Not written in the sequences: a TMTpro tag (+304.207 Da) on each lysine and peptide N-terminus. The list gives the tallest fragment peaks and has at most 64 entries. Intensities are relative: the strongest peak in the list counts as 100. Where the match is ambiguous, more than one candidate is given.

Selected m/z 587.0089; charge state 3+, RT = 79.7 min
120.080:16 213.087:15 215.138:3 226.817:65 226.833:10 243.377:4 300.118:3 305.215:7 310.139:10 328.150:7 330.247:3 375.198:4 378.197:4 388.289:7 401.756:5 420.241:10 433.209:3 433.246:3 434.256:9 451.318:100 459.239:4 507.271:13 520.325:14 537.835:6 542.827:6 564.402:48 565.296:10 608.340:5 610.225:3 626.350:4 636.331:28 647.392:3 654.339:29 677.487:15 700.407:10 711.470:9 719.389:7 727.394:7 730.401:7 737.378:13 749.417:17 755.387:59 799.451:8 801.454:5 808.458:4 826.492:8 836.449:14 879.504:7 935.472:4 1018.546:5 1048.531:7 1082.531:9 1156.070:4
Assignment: DSFTPTELLK [high, 99%]
Modifications: only the fixed ones; Formula: C68[13C]14H133N13[15N]4O24; Calculated mass: 1758.0060 Da; Precursor error: -0.7 ppm; Intensity explained: 56%; Bond coverage: 7 of 9; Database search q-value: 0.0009; From protein: Probable amino-acid ABC transporter (Bd1237, Q6MNL1); Location: 137-146; Protein's organism: Bdellovibrio bacteriovorus; Order not fixed by the main ion series: P5-E7
Peaks accounted for:
ion	m/z
imm. F	120.080
whole tag	305.215
PTE-H2O internal	310.139
PTE internal	328.150
b1	420.241
SFTP internal	433.209
y1	451.318
b2	507.271
y2	564.402
a3	626.350
b3-H2O	636.331
b3	654.339
y3	677.487
a4	727.394
b4-H2O	737.378
b4	755.387
b6-H2O	935.472
b7	1082.531

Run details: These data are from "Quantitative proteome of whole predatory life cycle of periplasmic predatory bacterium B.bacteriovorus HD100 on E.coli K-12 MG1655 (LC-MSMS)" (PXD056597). Sample from Bdellovibrio bacteriovorus HD100. Recorded for this sample: strain: HD100 and K-12 MG1655; material: cell pellet; genotype: wild type; medium: Ca/HEPES buffer. Protease used: trypsin. Data were collected on Orbitrap Fusion Lumos.